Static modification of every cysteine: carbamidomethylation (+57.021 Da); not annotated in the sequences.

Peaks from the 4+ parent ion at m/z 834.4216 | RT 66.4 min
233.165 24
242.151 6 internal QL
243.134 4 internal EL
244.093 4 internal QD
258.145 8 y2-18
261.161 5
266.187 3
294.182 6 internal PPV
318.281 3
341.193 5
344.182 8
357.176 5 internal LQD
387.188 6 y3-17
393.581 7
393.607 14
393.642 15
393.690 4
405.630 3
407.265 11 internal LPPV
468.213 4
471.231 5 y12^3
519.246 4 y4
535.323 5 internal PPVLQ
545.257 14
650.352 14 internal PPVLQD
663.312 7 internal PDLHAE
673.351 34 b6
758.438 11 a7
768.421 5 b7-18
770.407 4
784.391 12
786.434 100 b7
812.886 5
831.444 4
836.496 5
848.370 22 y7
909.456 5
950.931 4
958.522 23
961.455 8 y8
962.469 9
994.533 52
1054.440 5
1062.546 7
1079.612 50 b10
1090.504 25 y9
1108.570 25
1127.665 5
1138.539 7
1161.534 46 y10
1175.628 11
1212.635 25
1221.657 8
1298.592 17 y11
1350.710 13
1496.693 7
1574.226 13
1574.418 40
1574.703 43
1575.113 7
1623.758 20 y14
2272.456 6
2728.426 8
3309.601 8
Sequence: KISDTQLPPVLQDFEPDLHAELSQNDQEK
Confidence in the match: 0.90
Competing matches: n/a
Modified residues: none | Calculated monoisotopic mass: 3333.6365 Da | Matched intensity: 47% | Bonds covered: 11 of 28 | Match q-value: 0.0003 | Stretches of unproven order: K1-Q6, P8-V10, L11-E15, P16-D17, S23-N25, D26-K29
Likely co-fragmented peptide: LFDSSDCTLLEINPISQDIHGK (3+, m/z 834.75): b2 261.161, y3 341.193, y7 784.391, y9 994.533, y10 1108.570, y11 1221.657

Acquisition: The biological material was derived from Schistosoma mansoni. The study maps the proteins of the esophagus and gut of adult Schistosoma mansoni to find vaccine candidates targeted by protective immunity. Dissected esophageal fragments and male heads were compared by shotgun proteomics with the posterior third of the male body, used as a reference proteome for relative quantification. The sample: material: esophageal fragment; time: adult, 45 days after mouse infection. The proteins had been digested by trypsin.